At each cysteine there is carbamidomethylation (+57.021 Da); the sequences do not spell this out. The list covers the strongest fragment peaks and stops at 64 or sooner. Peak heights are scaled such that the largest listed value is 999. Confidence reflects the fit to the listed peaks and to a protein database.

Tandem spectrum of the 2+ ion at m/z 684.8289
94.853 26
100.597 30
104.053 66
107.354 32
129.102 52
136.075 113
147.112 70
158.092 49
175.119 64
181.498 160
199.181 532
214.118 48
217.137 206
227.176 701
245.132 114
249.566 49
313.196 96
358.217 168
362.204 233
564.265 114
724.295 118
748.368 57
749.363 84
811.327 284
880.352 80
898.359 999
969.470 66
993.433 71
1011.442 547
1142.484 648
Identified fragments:
147.112 y1
362.204 y4
564.265 y6
724.295 y7
811.327 y8
898.359 y9
1011.442 y10
1142.484 y11
227.176 b2
358.217 b3
129.102 y1-18
880.352 y9-18
993.433 y10-18
199.181 a2
217.137 LM-28 internal
245.132 LM internal
104.053 immonium M
Possible peptides:
* LLMLSSCSDGSAK (secure)
Modifications: only the fixed ones; Chemical formula: C55H97N15O21S2; Intensity explained: 85%; Bonds covered: 8 of 12; Taxon: Toxoplasma gondii

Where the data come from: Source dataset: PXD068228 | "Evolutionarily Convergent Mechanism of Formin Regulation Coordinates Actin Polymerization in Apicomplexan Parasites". organism=Toxoplasma gondii ME49. Conditions of this sample: strain: ME49; extract: in-gel tryptic digest. Enzyme used for proteolysis: trypsin. Tandem mass spectra were obtained on Orbitrap Eclipse.